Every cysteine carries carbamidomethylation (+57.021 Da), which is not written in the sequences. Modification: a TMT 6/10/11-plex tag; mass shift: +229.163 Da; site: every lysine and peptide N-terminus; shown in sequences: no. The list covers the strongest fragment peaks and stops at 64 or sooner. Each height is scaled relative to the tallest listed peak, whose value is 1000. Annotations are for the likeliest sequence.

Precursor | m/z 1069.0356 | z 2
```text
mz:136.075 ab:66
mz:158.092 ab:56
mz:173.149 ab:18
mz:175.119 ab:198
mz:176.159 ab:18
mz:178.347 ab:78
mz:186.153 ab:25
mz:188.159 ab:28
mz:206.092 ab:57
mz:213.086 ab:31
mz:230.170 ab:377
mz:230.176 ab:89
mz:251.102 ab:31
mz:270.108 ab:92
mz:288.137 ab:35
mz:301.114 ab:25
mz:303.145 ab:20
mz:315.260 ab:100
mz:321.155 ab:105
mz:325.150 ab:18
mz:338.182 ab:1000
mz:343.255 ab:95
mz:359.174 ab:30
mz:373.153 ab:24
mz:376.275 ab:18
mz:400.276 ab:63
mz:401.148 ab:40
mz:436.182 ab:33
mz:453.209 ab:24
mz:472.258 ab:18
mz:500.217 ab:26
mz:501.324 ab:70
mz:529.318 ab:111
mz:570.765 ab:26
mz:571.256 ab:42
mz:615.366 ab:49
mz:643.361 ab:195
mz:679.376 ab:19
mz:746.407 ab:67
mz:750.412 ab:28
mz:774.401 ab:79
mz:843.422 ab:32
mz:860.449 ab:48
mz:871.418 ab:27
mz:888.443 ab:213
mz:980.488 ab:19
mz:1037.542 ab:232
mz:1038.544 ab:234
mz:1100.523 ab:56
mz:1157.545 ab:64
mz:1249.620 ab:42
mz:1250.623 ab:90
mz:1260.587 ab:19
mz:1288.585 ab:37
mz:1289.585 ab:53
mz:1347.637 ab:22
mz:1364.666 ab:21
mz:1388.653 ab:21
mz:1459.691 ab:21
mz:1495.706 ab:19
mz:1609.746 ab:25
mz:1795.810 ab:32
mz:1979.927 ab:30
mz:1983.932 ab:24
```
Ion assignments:
  175.119 y1
  338.182 y2
  453.209 y3
  679.376 y5
  750.412 y6
  1037.542 y9
  1249.620 y11
  343.255 b1
  400.276 b2
  529.318 b3
  643.361 b4
  774.401 b5
  888.443 b6
  1100.523 b8
  1157.545 b9
  1288.585 b10
  158.092 y1-NH3
  321.155 y2-NH3
  436.182 y3-NH3
  871.418 b6-NH3
  315.260 a1
  501.324 a3
  615.366 a4
  746.407 a5
  860.449 a6
  1260.587 a10
  213.086 int PD
  270.108 int PDG
  288.137 int GMV
  301.114 int GEN
  359.174 int GMVA
  401.148 int PDGM
  500.217 int PDGMV
  571.256 int PDGMVA
  136.075 imm. Y
  230.170 intact tag
  1038.544 y9 13C
  1289.585 b10 13C
Candidates:
#1 IGENMNPDGMVALLDYR: high, 99%
Mods: only the fixed ones | Monoisotopic mass: 2136.0547 Da | Bonds covered: 14 of 16 | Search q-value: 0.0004 | Neutral mass: 2136.057 Da

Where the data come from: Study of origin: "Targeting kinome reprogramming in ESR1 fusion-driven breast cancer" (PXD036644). The study covers Homo sapiens and Mus musculus. Experimental condition: material: patient-derived xenograft tumor; clinical group: ER-positive breast cancer; fraction: 04. The protease here was trypsin. For these measurements the instrument was LTQ Orbitrap and fragmentation was done by HCD.